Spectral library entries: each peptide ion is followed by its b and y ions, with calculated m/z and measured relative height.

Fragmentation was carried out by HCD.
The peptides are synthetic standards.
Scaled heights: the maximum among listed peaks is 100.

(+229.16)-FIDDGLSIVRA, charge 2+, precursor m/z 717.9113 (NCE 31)
246.156[4] (y2)
345.224[4] (y3)
377.239[34] (b1)
458.309[2] (y4)
490.323[12] (b2)
545.341[4] (y5)
605.350[54] (b3)
673.388[27] (b10++)
715.446[100] (y7)
720.377[83] (b4)
777.398[8] (b5)
830.473[38] (y8)
890.482[7] (b6)
945.500[11] (y9)
977.514[13] (b7)
1058.584[12] (y10)
1090.598[6] (b8)
1189.667[3] (b9)

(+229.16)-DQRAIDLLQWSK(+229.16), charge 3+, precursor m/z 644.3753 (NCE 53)
315.182[39] (b3++)
345.197[89] (b1)
350.701[10] (b4++)
376.276[34] (y1)
407.243[14] (b5++)
463.308[59] (y2)
464.756[100] (b6++)
473.256[23] (b2)
521.298[5] (b7++)
629.357[9] (b3)
649.387[14] (y3)
700.394[4] (b4)
777.446[2] (y4)
813.478[4] (b5)
928.505[21] (b6)
1041.589[3] (b7)

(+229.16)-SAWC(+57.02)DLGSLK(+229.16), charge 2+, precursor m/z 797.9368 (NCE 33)
317.202[50] (b1)
376.276[76] (y1)
388.239[71] (b2)
489.360[25] (y2)
574.319[37] (b3)
576.392[19] (y3)
633.413[52] (y4)
734.349[17] (b4)
746.497[97] (y5)
849.376[100] (b5)
861.524[21] (y6)
962.460[16] (b6)
1019.482[10] (b7)
1021.555[27] (y7)
1106.514[12] (b8)
1207.634[17] (y8)
1219.598[9] (b9)
1278.671[11] (y9)

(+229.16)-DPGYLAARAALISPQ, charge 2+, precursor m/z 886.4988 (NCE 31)
147.076[9] (y1)
244.129[45] (y2)
331.161[18] (y3)
345.197[100] (b1)
499.271[2] (b3)
537.301[5] (b8++)
608.338[3] (b10++)
662.335[7] (b4)
664.880[15] (b11++)
721.422[25] (b12++)
764.938[30] (b13++)
775.419[5] (b5)
813.464[7] (b14++)
846.456[5] (b6)
997.579[7] (y10)
1110.663[6] (y11)
1330.748[3] (y13)
1427.801[63] (y14)
1441.836[5] (b12)
1528.869[6] (b13)

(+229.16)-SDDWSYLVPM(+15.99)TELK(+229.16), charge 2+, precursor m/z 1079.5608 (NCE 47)
317.202[9] (b1)
376.276[26] (y1)
432.229[32] (b2)
489.360[14] (y2)
547.256[100] (b3)
618.402[12] (y3)
719.450[4] (y4)
733.335[18] (b4)
820.367[28] (b5)
983.431[11] (b6)
1096.515[4] (b7)

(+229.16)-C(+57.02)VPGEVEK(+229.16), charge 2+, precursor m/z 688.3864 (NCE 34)
376.276[24] (y1)
390.201[53] (b1)
444.255[5] (y6++)
489.269[64] (b2)
505.318[9] (y2)
604.387[10] (y3)
772.386[10] (b5)
790.451[8] (y5)
871.455[3] (b6)
887.504[100] (y6)
986.572[7] (y7)
1000.497[5] (b7)

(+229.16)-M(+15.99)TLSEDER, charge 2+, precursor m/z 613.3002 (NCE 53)
175.119[76] (y1)
304.162[100] (y2)
377.206[3] (b1)
419.188[10] (y3)
478.253[3] (b2)
548.231[2] (y4)
635.263[5] (y5)
748.347[25] (y6)
849.395[4] (y7)

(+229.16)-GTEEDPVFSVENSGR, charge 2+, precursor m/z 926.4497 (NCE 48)
175.119[33] (y1)
232.140[10] (y2)
287.192[27] (b1)
319.172[12] (y3)
388.239[23] (b2)
433.215[22] (y4)
517.282[37] (b3)
562.258[4] (y5)
646.325[26] (b4)
661.326[4] (y6)
748.358[4] (y7)
761.352[100] (b5)
858.404[8] (b6)
895.427[3] (y8)
957.473[5] (b7)
1091.548[14] (y10)

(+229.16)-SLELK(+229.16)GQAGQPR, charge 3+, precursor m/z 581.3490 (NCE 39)
175.119[55] (y1)
272.172[80] (y2)
317.202[75] (b1)
400.230[8] (y3)
430.286[39] (b2)
457.252[24] (y4)
515.339[96] (b5++)
528.289[33] (y5)
535.817[33] (y8++)
543.850[37] (b6++)
559.329[100] (b3)
592.359[90] (y9++)
607.879[96] (b7++)
643.398[55] (b8++)
656.347[12] (y6)
656.880[33] (y10++)
671.908[82] (b9++)
672.413[65] (b4)
713.369[55] (y7)
735.938[96] (b10++)
784.464[53] (b11++)
1070.627[4] (y8)
1183.711[4] (y9)
1285.788[2] (b8)
1312.753[4] (y10)